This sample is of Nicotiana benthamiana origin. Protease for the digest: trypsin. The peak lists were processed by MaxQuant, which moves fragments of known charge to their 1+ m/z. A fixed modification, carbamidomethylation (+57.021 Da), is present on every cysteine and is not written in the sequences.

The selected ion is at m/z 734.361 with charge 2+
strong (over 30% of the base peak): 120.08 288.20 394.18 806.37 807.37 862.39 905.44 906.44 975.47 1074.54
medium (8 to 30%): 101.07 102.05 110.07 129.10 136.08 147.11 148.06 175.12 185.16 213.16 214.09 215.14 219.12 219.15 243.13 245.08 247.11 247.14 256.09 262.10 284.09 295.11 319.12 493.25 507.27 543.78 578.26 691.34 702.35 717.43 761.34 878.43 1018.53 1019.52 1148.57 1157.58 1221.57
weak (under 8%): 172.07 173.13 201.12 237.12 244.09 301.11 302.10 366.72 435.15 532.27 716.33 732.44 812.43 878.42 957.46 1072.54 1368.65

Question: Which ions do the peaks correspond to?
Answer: 175.12 = y1 | 288.20 = y2 | 532.27 = y4 | 761.34 = y6 | 862.39 = y7 | 975.47 = y8 | 1074.54 = y9 | 1221.57 = y10 | 1368.65 = y11 | 247.14 = b2 | 394.18 = b3 | 493.25 = b4 | 957.46 = y8-H2O | 1157.58 = y10-CH4SO | 219.15 = a2 | 185.16 = internal VL-CO | 213.16 = internal VL | 215.14 = internal LT | 219.12 = internal M[+15.9949]V-CO | 245.08 = internal DE | 247.11 = internal M[+15.9949]V | 295.11 = internal FM[+15.9949] | 507.27 = internal FM[+15.9949]VL | 102.05 = Imm-E | 120.08 = Imm-F

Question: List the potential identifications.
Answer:
- VFM[+15.9949]VLTNDEDLR, 99%

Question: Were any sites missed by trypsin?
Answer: None present.

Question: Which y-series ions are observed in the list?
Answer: y1, y2, y4, y6, y7, y8, y9, y10 and y11.

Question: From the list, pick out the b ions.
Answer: b2, b3 and b4.

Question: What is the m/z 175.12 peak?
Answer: m/z 175.12 represents y1, namely the last residue (R), charge 1+.